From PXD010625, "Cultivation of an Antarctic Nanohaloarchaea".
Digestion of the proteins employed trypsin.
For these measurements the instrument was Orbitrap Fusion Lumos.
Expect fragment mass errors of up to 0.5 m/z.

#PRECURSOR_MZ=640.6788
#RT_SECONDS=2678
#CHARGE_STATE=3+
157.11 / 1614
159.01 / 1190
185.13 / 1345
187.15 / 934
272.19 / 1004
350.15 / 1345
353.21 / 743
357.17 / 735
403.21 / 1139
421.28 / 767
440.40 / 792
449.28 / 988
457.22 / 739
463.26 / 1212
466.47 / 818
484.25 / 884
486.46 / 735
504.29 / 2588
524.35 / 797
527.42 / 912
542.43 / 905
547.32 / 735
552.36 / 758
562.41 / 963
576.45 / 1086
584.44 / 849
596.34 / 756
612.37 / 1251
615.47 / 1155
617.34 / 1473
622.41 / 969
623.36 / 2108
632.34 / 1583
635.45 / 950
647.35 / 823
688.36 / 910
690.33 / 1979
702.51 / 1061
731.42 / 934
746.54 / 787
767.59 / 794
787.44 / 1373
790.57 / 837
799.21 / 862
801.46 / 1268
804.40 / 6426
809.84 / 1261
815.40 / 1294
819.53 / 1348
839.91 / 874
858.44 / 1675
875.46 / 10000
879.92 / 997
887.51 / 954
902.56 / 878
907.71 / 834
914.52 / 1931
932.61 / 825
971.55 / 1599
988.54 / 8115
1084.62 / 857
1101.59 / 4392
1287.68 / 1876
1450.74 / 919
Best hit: ALSVVYWLLANE[Carbamidomethyl]TLDR
Estimated confidence: very likely
Elemental formula: C88H138N22O26
Calculated monoisotopic mass: 1919.0153 Da
Precursor mass error: -0.4 ppm
Matched intensity: 56%
Bonds covered: 11 of 15
Precursor neutral mass: 1919.015 Da
Stretches of unproven order: A1-L2, L14-R16
Fragment assignments:
157.11  a2 or y1-H2O
159.01  immonium W
185.13  b2
272.19  b3
353.21  b4-H2O
403.21  y3
504.29  y4
542.43  y9-H2O^2+
690.33  y5
787.44  y6-NH3
801.46  b7-H2O
804.40  y6
819.53  b7
858.44  y7-NH3
875.46  y7
914.52  b8-H2O
932.61  b8
988.54  y8
1084.62  y9-NH3
1101.59  y9
1287.68  y10
1450.74  y11